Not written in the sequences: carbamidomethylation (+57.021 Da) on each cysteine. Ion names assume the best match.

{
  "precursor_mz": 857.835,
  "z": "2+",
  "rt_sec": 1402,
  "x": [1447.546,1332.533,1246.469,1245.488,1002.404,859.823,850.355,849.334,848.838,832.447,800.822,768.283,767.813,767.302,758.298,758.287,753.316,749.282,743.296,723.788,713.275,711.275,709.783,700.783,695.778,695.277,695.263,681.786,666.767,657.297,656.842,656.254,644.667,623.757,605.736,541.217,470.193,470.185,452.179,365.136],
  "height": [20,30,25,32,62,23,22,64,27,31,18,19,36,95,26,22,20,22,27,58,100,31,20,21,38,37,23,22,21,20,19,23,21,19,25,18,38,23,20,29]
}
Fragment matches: 470.185 is y5 | 656.254 is y7 +GE | 713.275 is y8 +G | 800.822 is y19(2+) | 711.275 is b10 | 1002.404 is b13 +SGF | 1245.488 is b16 +GGE | 1332.533 is b17 +S | 666.767 is b17(2+) | 695.277 is b18(2+) +G | 723.788 is b19(2+) +G | 767.302 is b20(2+) +S | 452.179 is y5-18 | 695.263 is y8-18 | 758.298 is b20-18(2+) | 848.838 is prec-18(2+) | 849.334 is prec-17(2+) | 695.778 is b18(2+) 13C
ID: GGSGGSHGGGSGFGGESGGSY, 0.90
Mods: none | Calculated monoisotopic mass: 1713.6615 Da | Backbone bonds with an ion: 9 of 20 | Protein match: Keratin, type I cytoskeletal 9 (KRT9, P35527) | Species: Homo sapiens | Residues the ladder does not order: S3-G10, S11-F13, G15-E16

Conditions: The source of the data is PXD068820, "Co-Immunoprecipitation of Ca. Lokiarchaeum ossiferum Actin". Species of origin: Candidatus Lokiarchaeum ossiferum. Conditions of this sample: material: formaldehyde-crosslinked cell lysate; treatment: anti-Lokiactin antibody pull-down; extract: immunoprecipitation, on-bead digest. The protein sample was treated with trypsin for digestion. Instrument = timsTOF HT.